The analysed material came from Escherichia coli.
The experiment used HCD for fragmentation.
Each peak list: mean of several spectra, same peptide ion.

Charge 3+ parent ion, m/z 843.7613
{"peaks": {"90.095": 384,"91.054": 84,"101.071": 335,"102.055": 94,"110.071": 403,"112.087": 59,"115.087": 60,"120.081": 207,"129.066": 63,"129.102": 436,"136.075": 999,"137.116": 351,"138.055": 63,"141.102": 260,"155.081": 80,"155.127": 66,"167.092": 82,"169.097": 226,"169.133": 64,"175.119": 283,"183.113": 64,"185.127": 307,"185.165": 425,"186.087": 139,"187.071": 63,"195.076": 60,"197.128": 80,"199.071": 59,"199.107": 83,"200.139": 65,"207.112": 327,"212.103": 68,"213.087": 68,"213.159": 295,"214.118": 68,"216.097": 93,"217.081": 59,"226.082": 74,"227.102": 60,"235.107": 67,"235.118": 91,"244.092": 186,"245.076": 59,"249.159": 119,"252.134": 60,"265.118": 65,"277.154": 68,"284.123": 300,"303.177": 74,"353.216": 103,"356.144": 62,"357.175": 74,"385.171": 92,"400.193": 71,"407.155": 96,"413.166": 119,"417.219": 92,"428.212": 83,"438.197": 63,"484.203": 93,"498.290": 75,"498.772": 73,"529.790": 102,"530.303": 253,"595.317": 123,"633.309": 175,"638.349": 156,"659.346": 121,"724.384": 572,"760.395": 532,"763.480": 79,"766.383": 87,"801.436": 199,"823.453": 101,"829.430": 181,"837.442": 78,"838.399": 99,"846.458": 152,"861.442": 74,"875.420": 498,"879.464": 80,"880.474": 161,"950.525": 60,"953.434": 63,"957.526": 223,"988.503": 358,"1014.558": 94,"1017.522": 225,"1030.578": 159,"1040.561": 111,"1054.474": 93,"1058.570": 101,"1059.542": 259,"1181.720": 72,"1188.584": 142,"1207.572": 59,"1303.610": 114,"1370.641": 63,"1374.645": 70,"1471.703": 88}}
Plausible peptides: {"AYQNRPVKTPADEALDTELNQR": 0.99}
Modified residues: none | Elemental formula: C107H173N33O38 | Backbone bonds with an ion: 17 of 21 | Protein match: Methyl-accepting chemotaxis protein III (trg, P05704)
Annotated peaks: 101.071: immonium Q, 102.055: immonium E, 112.087: immonium R-NH3, 136.075: immonium Y, 175.119: y1, 207.112: a2, 235.107: b2, 284.123: int PAD, 303.177: y2, 357.175: b6-NH3++, 385.171: int TPAD, 400.193: y3-NH3, 413.166: int PADE, 417.219: y3, 484.203: int PADEA, 529.790: b9++, 530.303: y4, 633.309: b5, 659.346: y5, 760.395: y6, 801.436: a7, 829.430: b7, 875.420: y7, 957.526: b8, 988.503: y8, 1030.578: a9, 1040.561: b9-H2O, 1058.570: b9, 1059.542: y9, 1188.584: y10, 1303.610: y11, 1374.645: y12, 1471.703: y13